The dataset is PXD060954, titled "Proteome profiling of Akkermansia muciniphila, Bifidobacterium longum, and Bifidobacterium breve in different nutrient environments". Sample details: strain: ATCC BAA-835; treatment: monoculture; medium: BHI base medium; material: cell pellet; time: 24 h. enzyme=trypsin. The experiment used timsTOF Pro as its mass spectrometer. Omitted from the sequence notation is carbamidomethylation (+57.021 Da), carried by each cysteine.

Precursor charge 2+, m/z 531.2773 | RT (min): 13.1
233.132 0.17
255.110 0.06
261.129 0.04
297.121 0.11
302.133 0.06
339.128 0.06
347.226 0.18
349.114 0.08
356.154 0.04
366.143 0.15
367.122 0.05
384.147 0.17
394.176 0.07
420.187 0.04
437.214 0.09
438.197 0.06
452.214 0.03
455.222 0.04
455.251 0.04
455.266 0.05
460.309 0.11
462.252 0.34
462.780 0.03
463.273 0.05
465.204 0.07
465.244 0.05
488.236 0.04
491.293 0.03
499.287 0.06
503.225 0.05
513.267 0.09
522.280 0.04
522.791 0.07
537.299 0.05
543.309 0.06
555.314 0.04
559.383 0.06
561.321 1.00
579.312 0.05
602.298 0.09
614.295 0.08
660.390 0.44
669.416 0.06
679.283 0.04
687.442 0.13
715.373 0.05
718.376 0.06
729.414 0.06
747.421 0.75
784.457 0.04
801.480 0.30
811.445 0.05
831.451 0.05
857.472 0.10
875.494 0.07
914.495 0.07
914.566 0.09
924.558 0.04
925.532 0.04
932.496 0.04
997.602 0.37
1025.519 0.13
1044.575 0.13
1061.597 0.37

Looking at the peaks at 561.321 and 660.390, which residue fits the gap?
Taking the difference yields 99.069, in agreement with valine (V), residue mass 99.068.

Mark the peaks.
m/z 561.321: y5+
m/z 747.421: y7+
m/z 660.390: y6+
m/z 462.252: y4+
m/z 347.226: y3+
m/z 384.147: b4-H2O+
m/z 297.121: b3-H2O+
m/z 857.472: y8-H2O+
m/z 914.495: y9-H2O+
m/z 302.133: int(VDS)
m/z 729.414: y7-H2O+
m/z 543.309: y5-H2O+
m/z 932.496: y9+

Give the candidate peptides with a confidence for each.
{"EGQSVVDSIK": "near certain"}